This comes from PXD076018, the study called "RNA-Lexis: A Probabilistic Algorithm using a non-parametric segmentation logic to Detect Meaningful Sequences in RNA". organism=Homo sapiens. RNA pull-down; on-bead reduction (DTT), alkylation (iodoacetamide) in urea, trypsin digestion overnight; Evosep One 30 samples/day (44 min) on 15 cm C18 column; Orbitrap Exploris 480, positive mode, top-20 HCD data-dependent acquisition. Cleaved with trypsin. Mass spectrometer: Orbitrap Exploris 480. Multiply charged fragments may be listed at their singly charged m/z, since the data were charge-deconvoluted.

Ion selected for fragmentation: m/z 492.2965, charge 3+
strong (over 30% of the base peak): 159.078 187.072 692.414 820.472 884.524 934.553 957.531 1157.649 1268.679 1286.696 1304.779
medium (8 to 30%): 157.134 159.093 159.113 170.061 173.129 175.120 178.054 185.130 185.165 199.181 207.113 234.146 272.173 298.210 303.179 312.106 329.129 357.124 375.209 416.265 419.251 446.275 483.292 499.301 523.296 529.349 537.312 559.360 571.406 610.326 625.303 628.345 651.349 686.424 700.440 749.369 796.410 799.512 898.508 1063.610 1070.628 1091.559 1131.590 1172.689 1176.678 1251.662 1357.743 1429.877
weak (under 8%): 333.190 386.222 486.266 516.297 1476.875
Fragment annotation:
175.120,y1 +R
700.440,y6
419.251,y7 2+ +H
934.553,y8 +P
1063.610,y9 +E
1176.678,y10 +L
1304.779,y11 +K
820.472,y7-NH3
523.296,y9-H2O 2+
First choice: [Carbamidomethyl]-LKLEPHEGLLLR
Reliability: 65%
Not ruled out: LK[Carbamidomethyl]LEPHEGLLLR - 25%
Taxon: Homo sapiens; Neutral mass: 1473.868 Da